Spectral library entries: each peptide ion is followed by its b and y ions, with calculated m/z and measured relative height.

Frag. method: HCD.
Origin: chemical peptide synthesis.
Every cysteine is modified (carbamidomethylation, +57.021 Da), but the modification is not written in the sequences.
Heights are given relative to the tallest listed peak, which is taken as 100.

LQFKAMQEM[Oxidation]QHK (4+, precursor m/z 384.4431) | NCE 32
	147.113   100 <y1>
	242.150   42 <b2>
	280.136   12 <y4(2+)>
	284.172   100 <y2>
	382.851   5 <y9(3+)>
	408.687   8 <y6(2+)>
	412.230   22 <y3>
	431.874   5 <y10(3+)>
	474.207   27 <y7(2+)>
	509.726   37 <y8(2+)>
	559.266   47 <y4>
	573.773   29 <y9(2+)>
	688.308   48 <y5>
	711.337   12 <y11(2+)>
	816.367   19 <y6>
	947.407   9 <y7>
	1018.444   11 <y8>

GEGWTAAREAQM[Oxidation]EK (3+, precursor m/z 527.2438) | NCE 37
	147.113   55 <y1>
	187.071   89 <b2>
	212.099   3 <y3(2+)>
	276.155   20 <y2>
	423.191   16 <y3>
	430.172   4 <b4>
	489.737   16 <y8(2+)>
	515.241   3 <b10(2+)>
	525.256   41 <y9(2+)>
	551.249   6 <y4>
	575.780   100 <y10(2+)>
	668.819   16 <y11(2+)>
	697.330   59 <y12(2+)>
	751.329   4 <y6>
	829.395   2 <b8>
	907.430   4 <y7>
	978.467   6 <y8>
	1049.504   7 <y9>
	1150.552   9 <y10>

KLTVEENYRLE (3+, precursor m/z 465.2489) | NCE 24
	148.060   89 <y1>
	242.186   26 <b2>
	261.145   30 <y2>
	286.176   7 <b5(2+)>
	290.658   11 <y4(2+)>
	343.234   39 <b3>
	347.680   14 <y5(2+)>
	350.697   4 <b6(2+)>
	407.719   2 <b7(2+)>
	412.201   4 <y6(2+)>
	417.246   62 <y3>
	442.302   100 <b4>
	567.301   30 <b9(2+)>
	571.345   65 <b5>
	580.309   88 <y4>
	623.843   23 <b10(2+)>
	694.352   77 <y5>
	700.388   32 <b6>
	814.430   14 <b7>
	823.394   25 <y6>

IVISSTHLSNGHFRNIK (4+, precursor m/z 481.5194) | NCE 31
	147.113   23 <y1>
	213.160   43 <b2>
	260.197   3 <y2>
	407.738   3 <y6(2+)>
	441.574   11 <y11(3+)>
	475.257   11 <y12(3+)>
	493.270   5 <y8(2+)>
	504.267   21 <y13(3+)>
	517.279   3 <b14(3+)>
	533.278   73 <y14(3+)>
	536.786   12 <y9(2+)>
	570.973   77 <y15(3+)>
	593.328   29 <y10(2+)>
	603.995   9 <y16(3+)>
	661.857   25 <y11(2+)>
	677.409   9 <y5>
	712.381   18 <y12(2+)>
	755.897   39 <y13(2+)>
	799.413   100 <y14(2+)>
	855.955   6 <y15(2+)>
	1072.565   6 <y9>

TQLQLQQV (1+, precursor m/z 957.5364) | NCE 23
	230.114   18 <b2>
	246.145   13 <y2>
	343.198   16 <b3>
	374.203   31 <y3>
	471.256   62 <b4>
	487.287   32 <y4>
	584.340   100 <b5>
	615.346   32 <y5>
	712.399   99 <b6>
	728.430   38 <y6>
	840.457   93 <b7>

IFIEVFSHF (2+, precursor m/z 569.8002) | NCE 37
	166.086   20 <y1>
	261.160   76 <b2>
	303.145   100 <y2>
	374.244   3 <b3>
	390.177   52 <y3>
	537.246   41 <y4>
	636.314   33 <y5>
	765.357   34 <y6>
	878.441   40 <y7>
	1025.509   11 <y8>

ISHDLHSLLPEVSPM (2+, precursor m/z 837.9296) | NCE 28
	150.058   2 <y1>
	201.123   1 <b2>
	247.111   100 <y2>
	334.143   29 <y3>
	395.696   1 <b7(2+)>
	433.212   2 <y4>
	452.238   2 <b8(2+)>
	453.209   2 <b4>
	508.780   4 <b9(2+)>
	557.306   1 <b10(2+)>
	566.293   2 <b5>
	621.828   16 <b11(2+)>
	659.307   24 <y6>
	671.362   10 <b12(2+)>
	703.352   7 <b6>
	714.878   9 <b13(2+)>
	763.404   3 <b14(2+)>
	772.391   6 <y7>
	790.384   5 <b7>
	903.468   16 <b8>
	1016.552   66 <b9>
	1242.648   8 <b11>
	1341.716   15 <b12>
	1428.748   18 <b13>

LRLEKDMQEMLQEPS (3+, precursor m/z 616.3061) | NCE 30
	106.050   5 <y1>
	203.103   100 <y2>
	270.192   2 <b2>
	332.145   1 <y3>
	383.277   1 <b3>
	443.744   1 <b7(2+)>
	507.774   2 <b8(2+)>
	512.319   4 <b4>
	572.295   6 <b9(2+)>
	637.815   9 <b10(2+)>
	640.414   2 <b5>
	694.357   8 <b11(2+)>
	755.441   2 <b6>
	758.387   10 <b12(2+)>
	822.908   9 <b13(2+)>
	886.482   1 <b7>
	1014.540   3 <b8>
	1143.583   3 <b9>
	1274.623   2 <b10>
	1387.707   2 <b11>